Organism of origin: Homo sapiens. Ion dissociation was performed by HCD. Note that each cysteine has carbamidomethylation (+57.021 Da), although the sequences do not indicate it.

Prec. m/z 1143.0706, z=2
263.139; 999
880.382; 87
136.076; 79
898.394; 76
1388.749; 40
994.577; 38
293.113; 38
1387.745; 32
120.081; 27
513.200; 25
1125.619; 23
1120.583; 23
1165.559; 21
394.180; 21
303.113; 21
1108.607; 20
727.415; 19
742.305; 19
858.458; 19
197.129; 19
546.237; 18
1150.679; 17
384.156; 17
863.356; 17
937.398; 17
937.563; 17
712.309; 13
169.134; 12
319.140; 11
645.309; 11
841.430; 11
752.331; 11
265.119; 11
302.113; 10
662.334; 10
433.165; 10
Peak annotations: y2 +PF (263.139) | y3 +M (394.180) | y6 +FNG (712.309) | y10 (1120.583) | y13 +GPL (1387.745) | b3 +GYY (384.156) | b4 +E (513.200) | b6 +QT (742.305) | b8 +GV (898.394) | b11 +GPL (1165.559) | b8-H2O (880.382) | b9-H2O (937.398) | internal-PV-CO (169.134) | internal-PV (197.129) | internal-YE-CO (265.119) | internal-YE (293.113) | internal-NGM (303.113) | internal-FNG (319.140) | imm F (120.081) | imm Y (136.076) | y13 isotope (1388.749)
Peptide call: GYYEQTGVGPLPVVLFNGMPF
Estimated probability: 0.90
Modifications: none
Chemical formula: C109H157N23O29S
Error: +1.2 ppm
Bond coverage: 8 of 20
Measured neutral mass: 2284.127 Da
Order not fixed by the main ion series: G1-Y3, Q5-T6, G7-V8, G9-L11, P12-L15, F16-G18, P20-F21